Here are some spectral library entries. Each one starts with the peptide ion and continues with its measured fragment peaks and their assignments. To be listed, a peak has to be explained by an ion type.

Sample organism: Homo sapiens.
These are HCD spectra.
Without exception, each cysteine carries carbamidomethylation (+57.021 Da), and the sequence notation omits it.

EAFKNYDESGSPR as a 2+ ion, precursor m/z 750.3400
120.081	282	imm(F)
173.092	69	a2
175.119	58	y1
183.077	65	b2-H2O
201.087	194	b2
255.145	95	y2-NH3
272.173	99	y2
276.171	278	internal FK
348.155	61	b3
416.228	51	y4
503.257	216	y5
572.283	93	b5-H2O
573.271	70	b5-NH3
576.768	270	y10++
590.296	76	b5
632.300	325	y6
650.306	284	y11++
685.825	79	y12++
741.336	614	prec-H2O++
747.327	296	y7
868.379	60	b7
910.391	497	y8
1007.410	83	y9-NH3
1024.434	999	y9
1152.530	187	y10
1299.596	64	y11
Chance of being right: 0.99

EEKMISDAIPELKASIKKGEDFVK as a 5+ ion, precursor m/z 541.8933
102.054	25	a1
104.052	29	imm(M)
120.081	70	imm(F)
129.102	332	y1-H2O
130.086	53	y1-NH3
147.112	82	y1
187.071	34	internal DA
199.108	67	internal PE-CO
203.066	58	internal SD
227.102	135	internal PE
229.153	35	y2-NH3
274.103	150	internal SDA
340.186	45	internal IPE
369.175	61	b3-H2O
411.716	29	y7++
468.280	31	internal PELK
500.217	210	b4-H2O
518.227	65	b4
539.316	25	internal PELKA
563.656	999	y15+++
601.349	55	y16+++
602.332	26	y11-H2O++
611.339	56	y11++
613.301	86	b5-H2O
675.386	37	y12++
694.338	92	y6
731.931	133	y13++
796.454	86	y14++
815.354	85	b7-H2O
822.435	55	y7
844.979	532	y15++
886.394	73	b8-H2O
901.540	34	y16++
950.517	35	y8
1150.627	35	y10
1221.669	27	y11
Chance of being right: 0.99

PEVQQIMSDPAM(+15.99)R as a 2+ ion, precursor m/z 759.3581
175.119	205	y1
199.108	369	a2
227.103	999	b2
326.172	481	b3
356.194	82	internal VQQ
426.247	708	y4-CH4SO
454.231	270	b4
490.245	976	y4
564.282	76	b5-H2O
582.290	337	b5
605.274	77	y5
628.306	79	y6-CH4SO
692.303	220	y6
695.375	137	b6
823.344	462	y7
872.432	211	y8-CH4SO
936.427	324	y8
1000.491	220	y9-CH4SO
1028.473	128	b9
1064.488	286	y9
1128.550	151	y10-CH4SO
1192.551	189	y10
1227.622	76	y11-CH4SO
1291.616	120	y11
Chance of being right: 0.99

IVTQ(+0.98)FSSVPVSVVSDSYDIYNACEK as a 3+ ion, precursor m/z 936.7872
120.082	132	imm(F)
129.103	192	y1-H2O
130.088	101	y1-NH3
136.077	438	imm(Y)
147.114	358	y1
169.135	205	internal VP-CO
185.166	869	a2
187.110	108	internal SV
197.130	220	internal VP
213.088	123	internal TQ(+0.98)-H2O
213.161	410	b2
231.099	332	internal TQ(+0.98)
266.152	745	internal SVP-H2O
284.162	210	internal SVP
296.197	126	b3-H2O
378.168	125	internal TQ(+0.98)F
383.231	131	internal SVPV
436.188	543	y3
482.304	145	internal PVSVV
507.225	456	y4
621.271	460	y5
677.351	119	b6
784.334	999	y6
845.437	639	b8-H2O
863.447	196	b8
897.419	197	y7
1175.515	168	y9
1464.602	328	y12
Chance of being right: 0.99

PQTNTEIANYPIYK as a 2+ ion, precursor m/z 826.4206
101.072	56	imm(Q)
129.103	401	y1-H2O
130.087	141	y1-NH3
136.076	331	imm(Y)
147.113	250	y1
183.150	54	internal PI-CO
198.124	314	a2
211.144	66	internal PI
226.119	999	b2
310.177	549	y2
327.167	323	b3
423.260	41	y3
441.210	107	b4
502.305	39	y4-H2O
520.315	874	y4
542.260	47	b5
671.301	133	b6
683.376	147	y5
767.359	46	b7-NH3
784.382	56	b7
797.421	147	y6
817.413	126	prec-H2O++
817.914	239	prec-NH3++
868.457	398	y7
952.441	45	b9-NH3
969.468	39	b9
981.548	228	y8
1110.586	173	y9
1115.496	61	b10-NH3
1132.531	131	b10
1211.632	222	y10
1325.668	140	y11
1409.700	44	y12-NH3
1426.723	410	y12
Chance of being right: 0.99

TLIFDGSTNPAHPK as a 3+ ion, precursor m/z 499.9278
110.072	405	imm(H)
120.081	889	imm(F)
129.103	607	y1-H2O
130.087	134	y1-NH3
147.113	247	y1
187.144	999	a2
199.181	174	internal LI-CO
215.139	390	b2
227.176	570	internal LI
233.165	302	internal IF-CO
244.166	303	y2
261.160	67	internal IF
263.103	78	internal FD
275.162	61	y5++
306.156	128	internal PAH
381.224	67	y3
549.315	376	y5
585.782	65	y11++
663.357	95	y6
764.403	63	y7
908.457	83	y9
1023.490	163	y10
1170.549	56	y11
Chance of being right: 0.99